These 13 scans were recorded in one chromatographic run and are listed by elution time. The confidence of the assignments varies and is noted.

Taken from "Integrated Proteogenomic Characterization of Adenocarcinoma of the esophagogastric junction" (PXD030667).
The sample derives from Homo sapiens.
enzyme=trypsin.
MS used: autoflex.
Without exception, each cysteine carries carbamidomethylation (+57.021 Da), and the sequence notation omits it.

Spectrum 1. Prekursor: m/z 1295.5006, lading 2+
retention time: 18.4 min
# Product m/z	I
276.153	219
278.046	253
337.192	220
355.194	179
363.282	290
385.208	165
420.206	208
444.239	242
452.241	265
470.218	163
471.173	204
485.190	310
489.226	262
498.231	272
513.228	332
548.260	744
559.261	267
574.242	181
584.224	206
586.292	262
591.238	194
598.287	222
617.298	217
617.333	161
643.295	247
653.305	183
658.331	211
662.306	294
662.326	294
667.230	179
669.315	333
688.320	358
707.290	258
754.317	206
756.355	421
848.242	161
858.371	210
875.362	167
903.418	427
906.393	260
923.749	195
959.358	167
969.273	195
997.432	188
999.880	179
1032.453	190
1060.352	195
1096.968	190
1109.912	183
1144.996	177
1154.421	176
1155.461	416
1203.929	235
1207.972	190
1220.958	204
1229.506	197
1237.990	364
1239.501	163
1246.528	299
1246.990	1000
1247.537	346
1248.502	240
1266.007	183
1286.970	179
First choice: ALTSADGASEEQS(ph)QNDEDNQGSEK
Match confidence: good, 85%
Ion assignments: y5+ (548.260) | b10+ (903.418) | b9-H2O+ (756.355) | b8-H2O+ (669.315) | precursor-H3PO4++ (1246.528) | y6+ (662.306) | b6+ (559.261) | y8+ (906.393) | b5+ (444.239) | b7-H2O+ (598.287) | y2+ (276.153) | y4+ (420.206) | b13-H3PO4+ (1229.506) | b11+ (1032.453) | b4-H2O+ (355.194) | precursor-NH3++ (1286.970)

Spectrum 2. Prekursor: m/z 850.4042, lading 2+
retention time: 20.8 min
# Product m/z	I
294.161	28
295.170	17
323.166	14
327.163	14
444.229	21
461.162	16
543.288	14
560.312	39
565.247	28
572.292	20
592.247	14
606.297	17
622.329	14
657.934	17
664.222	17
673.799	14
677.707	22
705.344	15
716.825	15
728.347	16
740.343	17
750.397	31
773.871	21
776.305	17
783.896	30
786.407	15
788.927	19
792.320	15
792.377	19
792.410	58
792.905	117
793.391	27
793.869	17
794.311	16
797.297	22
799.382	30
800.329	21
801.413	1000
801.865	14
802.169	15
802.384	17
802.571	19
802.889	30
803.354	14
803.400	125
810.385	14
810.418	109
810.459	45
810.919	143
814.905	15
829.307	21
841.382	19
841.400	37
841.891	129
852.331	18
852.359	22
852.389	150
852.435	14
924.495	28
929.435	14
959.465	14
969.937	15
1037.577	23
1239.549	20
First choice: RHS(ph)SDINHLVTQGR
Match confidence: fair, 75%
Close rivals: RHSS(ph)DINHLVTQGR (speculative, 25%)
Same sequence; the site is what is uncertain.
Ion assignments, taking the likeliest candidate: precursor-H3PO4++ (801.413) | precursor-NH3++ (841.891) | y7+ (810.459) | y5+ (560.312) | precursor-H2O++ (841.400) | y8+ (924.495) | b5-H3PO4+ (565.247) | b2+ (294.161) | y9+ (1037.577) | b10+ (1239.549) | b7-H3PO4+ (792.377) | b6+ (776.305) | b3+ (461.162) | b8-H3PO4+ (929.435) | y5-NH3+ (543.288)

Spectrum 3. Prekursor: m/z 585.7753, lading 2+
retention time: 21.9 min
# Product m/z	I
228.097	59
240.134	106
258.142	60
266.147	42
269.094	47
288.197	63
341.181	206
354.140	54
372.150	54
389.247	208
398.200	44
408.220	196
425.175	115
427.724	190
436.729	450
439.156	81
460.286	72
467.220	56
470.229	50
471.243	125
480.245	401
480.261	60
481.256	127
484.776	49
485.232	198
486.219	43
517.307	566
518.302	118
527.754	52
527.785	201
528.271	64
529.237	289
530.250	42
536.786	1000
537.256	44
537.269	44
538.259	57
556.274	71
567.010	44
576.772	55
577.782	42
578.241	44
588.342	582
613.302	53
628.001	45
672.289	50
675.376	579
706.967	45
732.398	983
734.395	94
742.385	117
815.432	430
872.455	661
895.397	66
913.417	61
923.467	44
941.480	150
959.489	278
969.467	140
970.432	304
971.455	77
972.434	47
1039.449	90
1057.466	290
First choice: LSGT(ph)GSAGATIR
Match confidence: firm, 99%
Ion assignments: precursor-H3PO4++ (536.786) | y8+ (732.398) | y10-H3PO4+ (872.455) | y6+ (588.342) | y7+ (675.376) | y5+ (517.307) | y10-H3PO4++ (436.729) | y9-H3PO4+ (815.432) | y11-H3PO4++ (480.245) | y10+ (970.432) | y11+ (1057.466) | y11++ (529.237) | y11-H3PO4+ (959.489) | y3+ (389.247) | b4-H3PO4+ (341.181) | b6-H3PO4+ (485.232) | y9-H3PO4++ (408.220) | b3-H2O+ (240.134) | y11-H2O+ (1039.449) | b4+ (439.156) | y4+ (460.286) | b7-H3PO4+ (556.274) | y9-H2O+ (895.397) | y2+ (288.197) | y9+ (913.417) | b3+ (258.142) | precursor-H2O++ (576.772) | b8-H3PO4+ (613.302) | b5-H3PO4+ (398.200)

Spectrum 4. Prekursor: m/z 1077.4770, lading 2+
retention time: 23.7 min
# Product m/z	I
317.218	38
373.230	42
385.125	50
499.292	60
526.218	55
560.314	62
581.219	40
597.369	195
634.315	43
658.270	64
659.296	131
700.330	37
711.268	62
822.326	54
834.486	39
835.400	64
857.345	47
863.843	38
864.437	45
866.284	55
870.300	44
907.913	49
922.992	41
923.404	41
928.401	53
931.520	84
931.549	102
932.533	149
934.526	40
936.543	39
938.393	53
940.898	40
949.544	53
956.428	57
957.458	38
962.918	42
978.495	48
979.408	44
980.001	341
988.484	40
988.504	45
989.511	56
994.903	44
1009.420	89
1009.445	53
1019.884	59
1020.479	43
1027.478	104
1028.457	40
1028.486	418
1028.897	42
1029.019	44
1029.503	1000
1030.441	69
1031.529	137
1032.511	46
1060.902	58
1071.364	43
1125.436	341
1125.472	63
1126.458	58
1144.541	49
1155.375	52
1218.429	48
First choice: KQS(ph)TEGDALDPPAS(ph)PKPAGK
Match confidence: tentative, 60%
Close rivals: KQST(ph)EGDALDPPAS(ph)PKPAGK (speculative, 25%)
Same sequence; the site is what is uncertain.
Ion assignments, taking the likeliest candidate: y10+ (1029.503) | precursor-H3PO4++ (1028.486) | b10+ (1125.436) | y6+ (597.369) | y10-H3PO4+ (931.520) | y8+ (835.400) | b6+ (711.268) | y11+ (1144.541) | y9-H3PO4+ (834.486)

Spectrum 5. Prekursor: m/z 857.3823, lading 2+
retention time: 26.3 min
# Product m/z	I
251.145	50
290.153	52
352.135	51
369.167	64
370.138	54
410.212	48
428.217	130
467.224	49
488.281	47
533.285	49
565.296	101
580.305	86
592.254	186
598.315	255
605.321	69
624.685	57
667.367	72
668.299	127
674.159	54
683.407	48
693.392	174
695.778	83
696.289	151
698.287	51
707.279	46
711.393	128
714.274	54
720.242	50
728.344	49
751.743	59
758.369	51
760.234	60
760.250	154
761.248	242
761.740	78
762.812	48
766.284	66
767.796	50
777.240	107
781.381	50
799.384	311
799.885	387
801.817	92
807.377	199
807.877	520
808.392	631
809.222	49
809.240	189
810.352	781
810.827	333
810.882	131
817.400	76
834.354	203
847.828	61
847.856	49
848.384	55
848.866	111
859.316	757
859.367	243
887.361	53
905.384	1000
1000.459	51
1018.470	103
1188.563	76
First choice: KTS(ph)EGIIPTDSDNEK
Match confidence: tentative, 55%
Close rivals: KT(ph)SEGIIPTDSDNEK (speculative, 35%)
Same sequence; the site is what is uncertain.
Ion assignments, taking the likeliest candidate: y8+ (905.384) | precursor-H3PO4++ (808.392) | b6-H3PO4+ (598.315) | y5+ (592.254) | b6+ (696.289) | b4-H3PO4+ (428.217) | b7-H3PO4+ (711.393) | a6+ (668.299) | precursor-NH3++ (848.866) | y9+ (1018.470) | y11+ (1188.563) | precursor-H2O++ (848.384) | y8-H2O+ (887.361) | y9-H2O+ (1000.459) | y6+ (707.279)

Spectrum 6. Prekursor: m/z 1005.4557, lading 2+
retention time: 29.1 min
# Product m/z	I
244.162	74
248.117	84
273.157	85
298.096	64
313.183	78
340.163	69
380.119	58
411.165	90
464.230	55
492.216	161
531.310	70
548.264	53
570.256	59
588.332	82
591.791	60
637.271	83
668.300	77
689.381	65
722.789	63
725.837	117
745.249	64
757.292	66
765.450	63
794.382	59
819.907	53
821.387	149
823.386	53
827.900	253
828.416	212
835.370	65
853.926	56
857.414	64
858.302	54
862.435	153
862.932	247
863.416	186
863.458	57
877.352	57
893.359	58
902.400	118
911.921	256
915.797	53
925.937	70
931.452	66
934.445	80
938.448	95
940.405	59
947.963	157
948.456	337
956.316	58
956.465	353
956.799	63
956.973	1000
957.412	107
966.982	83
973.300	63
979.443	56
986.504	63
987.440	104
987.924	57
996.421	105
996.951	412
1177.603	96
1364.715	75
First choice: S(ph)TPSHGSVSSLNSTGSLSPK
Match confidence: speculative, 30%
Close rivals: STPSHGS(ph)VSSLNSTGSLSPK (speculative, 30%); STPS(ph)HGSVSSLNSTGSLSPK (speculative, 20%)
Same sequence; the site is what is uncertain.
Ion assignments, taking the likeliest candidate: precursor-NH3++ (996.951) | precursor-H3PO4++ (956.465) | y18-NH3++ (862.932) | b5-H3PO4+ (492.216) | y18-H2O++ (862.435) | y12+ (1177.603) | y6+ (588.332) | y3-H2O+ (313.183) | y2+ (244.162) | y5+ (531.310) | y7+ (689.381) | y10-NH3+ (986.504)

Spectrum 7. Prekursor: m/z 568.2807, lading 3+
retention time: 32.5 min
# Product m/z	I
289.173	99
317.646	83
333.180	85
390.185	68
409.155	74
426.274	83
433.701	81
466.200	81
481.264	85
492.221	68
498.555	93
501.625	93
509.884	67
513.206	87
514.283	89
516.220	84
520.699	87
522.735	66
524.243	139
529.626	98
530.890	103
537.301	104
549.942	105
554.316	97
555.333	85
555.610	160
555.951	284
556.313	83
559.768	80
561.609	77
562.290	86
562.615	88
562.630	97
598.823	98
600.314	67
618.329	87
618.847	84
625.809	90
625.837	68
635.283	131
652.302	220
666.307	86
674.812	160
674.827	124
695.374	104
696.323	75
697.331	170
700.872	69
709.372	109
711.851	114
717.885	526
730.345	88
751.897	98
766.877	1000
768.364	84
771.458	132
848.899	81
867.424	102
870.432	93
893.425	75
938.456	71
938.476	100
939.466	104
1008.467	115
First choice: GLGKPGGQGDAIQLS(ph)PK
Match confidence: good, 90%
Ion assignments: y15++ (766.877) | y15-H3PO4++ (717.885) | y5+ (652.302) | y4+ (524.243) | y9+ (1008.467) | b8+ (695.374) | b10+ (867.424) | b15++ (730.345) | y5-H2O++ (317.646) | b11+ (938.456)

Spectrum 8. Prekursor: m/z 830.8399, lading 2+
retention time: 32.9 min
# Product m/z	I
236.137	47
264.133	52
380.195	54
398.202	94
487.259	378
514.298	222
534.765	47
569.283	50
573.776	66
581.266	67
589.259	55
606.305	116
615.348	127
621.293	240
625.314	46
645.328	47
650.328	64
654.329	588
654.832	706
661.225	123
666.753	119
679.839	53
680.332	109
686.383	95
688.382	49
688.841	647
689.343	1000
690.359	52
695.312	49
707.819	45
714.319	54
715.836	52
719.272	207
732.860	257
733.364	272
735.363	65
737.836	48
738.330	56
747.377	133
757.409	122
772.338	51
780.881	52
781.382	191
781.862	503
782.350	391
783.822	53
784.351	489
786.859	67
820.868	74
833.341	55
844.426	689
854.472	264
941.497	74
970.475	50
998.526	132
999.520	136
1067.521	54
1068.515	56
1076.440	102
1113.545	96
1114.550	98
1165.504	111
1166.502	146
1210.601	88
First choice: AGSIS(ph)PGS(ph)PPYPQSR
Match confidence: good, 95%
Ion assignments: y7+ (844.426) | precursor-H3PO4++ (781.862) | y4+ (487.259) | b8-H3PO4+ (719.272) | y10+ 13C (1166.502) | y6+ (747.377) | y11++ (666.753) | y10+ (1165.504) | b11-H3PO4+ (1076.440) | b5-H3PO4+ (398.202) | y5+ (650.328) | y10-H3PO4+ 13C (1068.515) | y10-H3PO4+ (1067.521) | y9-H3PO4+ (970.475)

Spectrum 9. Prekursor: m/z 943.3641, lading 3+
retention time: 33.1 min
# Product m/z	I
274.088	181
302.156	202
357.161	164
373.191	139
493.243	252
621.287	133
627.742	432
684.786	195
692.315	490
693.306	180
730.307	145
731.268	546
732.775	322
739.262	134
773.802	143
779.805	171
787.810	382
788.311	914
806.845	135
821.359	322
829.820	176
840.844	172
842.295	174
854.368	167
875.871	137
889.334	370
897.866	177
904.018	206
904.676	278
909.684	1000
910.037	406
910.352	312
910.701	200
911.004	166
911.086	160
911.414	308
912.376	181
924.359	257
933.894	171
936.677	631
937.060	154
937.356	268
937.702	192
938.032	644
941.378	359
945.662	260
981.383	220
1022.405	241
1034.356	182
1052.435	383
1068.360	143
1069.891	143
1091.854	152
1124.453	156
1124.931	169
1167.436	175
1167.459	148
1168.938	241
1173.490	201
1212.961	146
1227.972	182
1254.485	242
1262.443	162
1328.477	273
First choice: CTLPEHES(ph)PSQDISDACEAESTER
Match confidence: tentative, 50%
Close rivals: CT(ph)LPEHESPSQDISDACEAESTER (tentative, 40%)
Same sequence; the site is what is uncertain.
Ion assignments, taking the likeliest candidate: b12++ (731.268) | y6+ (692.315) | y11++ (627.742) | y9+ (1052.435) | b13++ (787.810) | y7+ (821.359) | b11-H2O+ (1328.477) | precursor-H2O+++ (937.356) | b16++ (924.359) | y11+ (1254.485) | b20++ (1168.938) | y8+ (981.383) | precursor-H3PO4+++ (910.701) | precursor-NH3+++ (937.702) | b8+ (1034.356) | y16++ (897.866) | y15-NH3++ (840.844) | b3-H2O+ (357.161) | y10+ (1167.459) | y5+ (621.287)

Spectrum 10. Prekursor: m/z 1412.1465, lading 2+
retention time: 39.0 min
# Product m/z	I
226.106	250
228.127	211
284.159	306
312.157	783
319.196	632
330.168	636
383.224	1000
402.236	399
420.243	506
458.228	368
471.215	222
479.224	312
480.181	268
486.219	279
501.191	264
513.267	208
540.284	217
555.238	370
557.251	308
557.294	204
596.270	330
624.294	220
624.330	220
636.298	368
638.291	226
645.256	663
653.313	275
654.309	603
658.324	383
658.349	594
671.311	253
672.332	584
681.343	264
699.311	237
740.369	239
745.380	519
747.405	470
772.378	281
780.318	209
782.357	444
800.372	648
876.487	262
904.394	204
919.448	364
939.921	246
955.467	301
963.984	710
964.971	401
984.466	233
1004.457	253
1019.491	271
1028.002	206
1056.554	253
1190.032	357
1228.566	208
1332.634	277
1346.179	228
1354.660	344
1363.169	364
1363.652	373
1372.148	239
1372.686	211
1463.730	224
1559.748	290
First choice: ELSVQDQPSLS(ph)PTSLQNSSSHTTTAK
Match confidence: fair, 65%
Close rivals: ELSVQDQPS(ph)LSPTSLQNSSSHTTTAK (speculative, 10%); ELSVQDQPSLSPTS(ph)LQNSSSHTTTAK (speculative, 10%)
Same sequence; the site is what is uncertain.
Ion assignments, taking the likeliest candidate: b3-H2O+ (312.157) | b7+ (800.372) | b3+ (330.168) | y3+ (319.196) | b6-H2O+ (654.309) | y6+ (658.349) | b6+ (672.332) | y7+ (745.380) | y4+ (420.243) | b7-H2O+ (782.357) | y4-H2O+ (402.236) | y9+ (919.448) | precursor-H3PO4++ (1363.169) | y15+ (1559.748) | a7+ (772.378) | y13++ (681.343) | b9+ (984.466) | int. VQDQ (471.215) | b5+ (557.294)

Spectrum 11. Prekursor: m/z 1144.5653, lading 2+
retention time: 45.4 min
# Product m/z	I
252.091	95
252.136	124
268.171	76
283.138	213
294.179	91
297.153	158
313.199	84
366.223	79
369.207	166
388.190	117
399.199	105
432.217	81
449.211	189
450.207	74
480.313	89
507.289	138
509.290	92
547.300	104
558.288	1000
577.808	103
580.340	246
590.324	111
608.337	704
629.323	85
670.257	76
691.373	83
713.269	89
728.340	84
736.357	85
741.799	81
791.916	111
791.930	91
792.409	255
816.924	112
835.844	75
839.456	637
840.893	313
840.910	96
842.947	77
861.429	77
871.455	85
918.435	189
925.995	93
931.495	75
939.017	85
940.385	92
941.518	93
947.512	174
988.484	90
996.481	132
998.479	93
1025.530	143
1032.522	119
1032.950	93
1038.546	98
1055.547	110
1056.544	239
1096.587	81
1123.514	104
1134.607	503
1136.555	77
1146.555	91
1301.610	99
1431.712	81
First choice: GPAAPLTPGPQS(ph)PPTPLAPGQEK
Match confidence: good, 90%
Ion assignments: y5+ (558.288) | b7+ (608.337) | y8+ (839.456) | y11+ (1134.607) | a7+ (580.340) | b12-H3PO4+ (1056.544) | int. GPQ (283.138) | y19-H3PO4++ (947.512) | b4+ (297.153) | b6+ (507.289) | y19++ (996.481) | b7-H2O+ (590.324) | y16-H3PO4++ (791.916) | y12+ (1301.610) | y16++ (840.910) | y6+ (629.323)

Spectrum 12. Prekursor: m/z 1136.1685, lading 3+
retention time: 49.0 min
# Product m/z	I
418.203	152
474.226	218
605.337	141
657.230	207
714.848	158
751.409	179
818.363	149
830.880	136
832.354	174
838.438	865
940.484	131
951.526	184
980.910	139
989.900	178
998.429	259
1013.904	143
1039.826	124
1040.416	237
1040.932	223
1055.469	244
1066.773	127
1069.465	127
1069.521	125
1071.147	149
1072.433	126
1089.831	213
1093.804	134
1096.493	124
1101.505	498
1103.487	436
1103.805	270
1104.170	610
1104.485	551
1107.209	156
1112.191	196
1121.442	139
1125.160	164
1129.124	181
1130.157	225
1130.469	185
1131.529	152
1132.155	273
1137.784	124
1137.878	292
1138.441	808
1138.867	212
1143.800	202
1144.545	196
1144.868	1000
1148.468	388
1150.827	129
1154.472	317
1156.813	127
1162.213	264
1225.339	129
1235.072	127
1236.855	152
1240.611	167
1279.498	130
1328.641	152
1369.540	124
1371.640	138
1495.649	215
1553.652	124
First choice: SLTDPS(ph)QESHTEAISDAETSSSDISFSGIATR
Match confidence: tentative, 45%
Close rivals: S(ph)LTDPSQESHTEAISDAETSSSDISFSGIATR (speculative, 20%); SLTDPSQES(ph)HTEAISDAETSSSDISFSGIATR (speculative, 10%); SLT(ph)DPSQESHTEAISDAETSSSDISFSGIATR (speculative, 5%)
Same sequence; the site is what is uncertain.
Ion assignments, taking the likeliest candidate: y8+ (838.438) | precursor-H3PO4+++ (1103.487) | b19++ (1040.416) | precursor-H2O+++ (1130.157) | y28++ (1495.649) | y9+ (951.526) | y7+ (751.409) | b18++ (989.900) | b15++ (832.354) | y12+ (1240.611) | y14++ (714.848) | b18-H2O++ (980.910) | y30+++ (1069.465) | y24++ (1235.072)

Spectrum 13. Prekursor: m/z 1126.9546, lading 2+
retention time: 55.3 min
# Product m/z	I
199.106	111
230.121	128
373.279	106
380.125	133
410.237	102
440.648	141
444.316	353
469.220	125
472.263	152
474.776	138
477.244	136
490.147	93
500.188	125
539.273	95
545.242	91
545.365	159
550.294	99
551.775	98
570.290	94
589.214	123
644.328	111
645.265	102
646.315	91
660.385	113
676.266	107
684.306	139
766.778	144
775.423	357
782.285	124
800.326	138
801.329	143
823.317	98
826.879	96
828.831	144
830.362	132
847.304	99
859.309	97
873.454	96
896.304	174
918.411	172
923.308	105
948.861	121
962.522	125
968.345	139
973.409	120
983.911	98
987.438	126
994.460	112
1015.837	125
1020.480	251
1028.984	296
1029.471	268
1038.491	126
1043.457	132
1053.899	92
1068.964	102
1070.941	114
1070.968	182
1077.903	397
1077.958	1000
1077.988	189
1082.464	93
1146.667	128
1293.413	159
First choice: RGTGQS(ph)DDS(ph)DIWDDTALIK
Match confidence: fair, 65%
Close rivals: RGT(ph)GQSDDS(ph)DIWDDTALIK (speculative, 25%)
Same sequence; the site is what is uncertain.
Ion assignments, taking the likeliest candidate: precursor-H3PO4++ (1077.958) | y7+ (775.423) | y4+ (444.316) | b15-H2O++ (896.304) | y5+ (545.365) | b7-H3PO4+ (684.306) | b7+ (782.285) | y6+ (660.385) | y3+ (373.279) | b18++ (1053.899)